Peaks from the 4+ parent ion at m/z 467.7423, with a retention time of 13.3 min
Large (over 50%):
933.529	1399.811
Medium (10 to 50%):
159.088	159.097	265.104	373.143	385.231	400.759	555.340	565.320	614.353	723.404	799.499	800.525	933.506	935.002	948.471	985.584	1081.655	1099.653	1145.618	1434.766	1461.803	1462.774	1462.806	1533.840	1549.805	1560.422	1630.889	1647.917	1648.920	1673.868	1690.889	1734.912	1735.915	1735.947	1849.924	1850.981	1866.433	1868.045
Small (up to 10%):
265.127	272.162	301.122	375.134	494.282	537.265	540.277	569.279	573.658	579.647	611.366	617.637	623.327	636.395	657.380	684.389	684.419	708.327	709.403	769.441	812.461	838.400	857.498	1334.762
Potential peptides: {"VERWLKELRDHADSN": "98%"}
Modified residues: none
Calculated mass: 1866.9337 Da
Precursor mass error: +3.4 ppm
Intensity explained: 16%
Bond coverage: 7 of 14
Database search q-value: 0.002
Fragment ions: 1735.915: b14, 1648.920: b13, 1462.806: b11, 1630.889: b13-18, 1533.840: b12, 723.404: b11-17(2+), 385.231: b3, 812.461: b6, 684.389: b5, 623.327: p(3+)

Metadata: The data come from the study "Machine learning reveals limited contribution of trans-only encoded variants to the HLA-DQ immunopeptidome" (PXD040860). Source organism: Homo sapiens. Sample conditions: run type: fraction series; strain: IHW09063; material: HLA-homozygous B lymphoblastoid cells; medium: RPMI with 15% fetal bovine serum and sodium pyruvate; extract: HLA-DQ-bound peptides (SPVL3 antibody affinity eluate); fraction: RP-HPLC fraction 20. No digest: the peptides were measured without adding a protease. Instrument | TripleTOF 5600.